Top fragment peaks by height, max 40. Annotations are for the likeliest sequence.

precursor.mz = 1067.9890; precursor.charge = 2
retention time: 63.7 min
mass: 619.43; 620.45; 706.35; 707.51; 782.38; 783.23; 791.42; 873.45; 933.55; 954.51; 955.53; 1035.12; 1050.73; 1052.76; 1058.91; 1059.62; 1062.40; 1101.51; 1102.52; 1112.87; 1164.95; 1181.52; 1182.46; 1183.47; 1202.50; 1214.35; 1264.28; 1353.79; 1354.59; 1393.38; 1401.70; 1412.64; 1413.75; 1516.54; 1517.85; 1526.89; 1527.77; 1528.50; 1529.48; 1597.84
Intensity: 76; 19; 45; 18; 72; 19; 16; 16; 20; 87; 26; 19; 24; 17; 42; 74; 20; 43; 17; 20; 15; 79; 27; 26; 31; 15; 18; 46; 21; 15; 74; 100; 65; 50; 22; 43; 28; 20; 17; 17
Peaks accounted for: y(5)+ (619.43); y(6)+ +Y (782.38); y(8)+ +GD (954.51); y(9)+ +F (1101.51); y(10)+ +T (1202.50); y(12)+ +PI (1412.64); y(13)+ +N (1526.89); y(14)+ +A (1597.84); b(8)+ (933.55); b(10)+ +TF (1181.52); b(12)+ +GD (1353.79); b(13)+ +Y (1516.54); b(6)-NH3+ (706.35); precursor-H2O++ (1058.91); y(5)+ M+1 (620.45); b(6)-NH3+ M+1 (707.51); y(6)+ M+1 (783.23); y(8)+ M+1 (955.53); y(9)+ M+1 (1102.52); b(10)+ M+1 (1182.46); b(12)+ M+1 (1354.59); y(12)+ M+1 (1413.75); y(13)+ M+1 (1527.77)
Suggested sequence: FGWFANPITFGDYPESMR (90%)
PTMs: none
Chemical formula: C101H135N23O27S
Precursor error: +0.7 ppm
Backbone bonds with an ion: 8 of 17
Observed mass: 2133.963 Da
Cleavage: one end was not made by the enzyme
Residues whose order the peaks leave open: F1-F4, P7-I8, G11-D12, P14-R18

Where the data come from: Sample details: organism: Glycine max. Proteolysis: trypsin. Instrument: LTQ Orbitrap. Fragment tolerance: 0.5 m/z.